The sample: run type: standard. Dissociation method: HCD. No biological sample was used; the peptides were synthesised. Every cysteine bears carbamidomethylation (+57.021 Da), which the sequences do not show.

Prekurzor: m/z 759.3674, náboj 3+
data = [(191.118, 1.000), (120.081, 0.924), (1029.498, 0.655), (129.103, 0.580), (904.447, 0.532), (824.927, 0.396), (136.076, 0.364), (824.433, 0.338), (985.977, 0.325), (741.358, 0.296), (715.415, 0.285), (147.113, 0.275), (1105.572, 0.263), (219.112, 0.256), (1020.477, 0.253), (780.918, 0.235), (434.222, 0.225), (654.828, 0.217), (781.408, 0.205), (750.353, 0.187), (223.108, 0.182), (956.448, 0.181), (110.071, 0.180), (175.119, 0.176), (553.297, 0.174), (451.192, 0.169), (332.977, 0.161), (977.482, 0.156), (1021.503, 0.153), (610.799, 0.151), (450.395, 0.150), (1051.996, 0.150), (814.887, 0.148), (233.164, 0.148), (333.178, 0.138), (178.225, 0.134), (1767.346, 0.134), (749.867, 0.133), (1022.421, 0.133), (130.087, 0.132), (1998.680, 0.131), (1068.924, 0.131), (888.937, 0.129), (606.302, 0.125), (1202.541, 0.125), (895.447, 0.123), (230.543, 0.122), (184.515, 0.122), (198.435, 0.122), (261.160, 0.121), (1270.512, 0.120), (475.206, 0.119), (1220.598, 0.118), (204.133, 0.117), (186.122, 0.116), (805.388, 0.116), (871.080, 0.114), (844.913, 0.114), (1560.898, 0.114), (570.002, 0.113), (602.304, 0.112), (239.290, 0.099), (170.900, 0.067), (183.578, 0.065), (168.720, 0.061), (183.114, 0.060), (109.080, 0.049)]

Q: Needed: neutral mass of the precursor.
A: Computed: 2275.080 Da. Method: (m/z − 1.00728) × 3.

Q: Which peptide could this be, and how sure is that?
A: AFSYCSNLIDHQRIHTGEK
Reliability: secure, 98%

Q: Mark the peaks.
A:
- y(1), 147.113
- y(3), 333.178
- y(4), 434.222
- y(9), 1105.572
- y(9)++, 553.297
- y(10), 1220.598
- y(10)++, 610.799
- y(13)++, 780.918
- y(14)++, 824.433
- y(15)++, 904.447
- y(16)++, 985.977
- y(17)++, 1029.498
- b(2), 219.112
- y(1)-H2O, 129.103
- y(1)-NH3, 130.087
- y(10)-NH3++, 602.304
- y(15)-H2O++, 895.447
- y(16)-NH3++, 977.482
- y(17)-H2O++, 1020.477
- b(4)-H2O, 451.192
- a(2), 191.118
- H immonium, 110.071
- F immonium, 120.081
- Y immonium, 136.076
- y(14)++ isotope, 824.927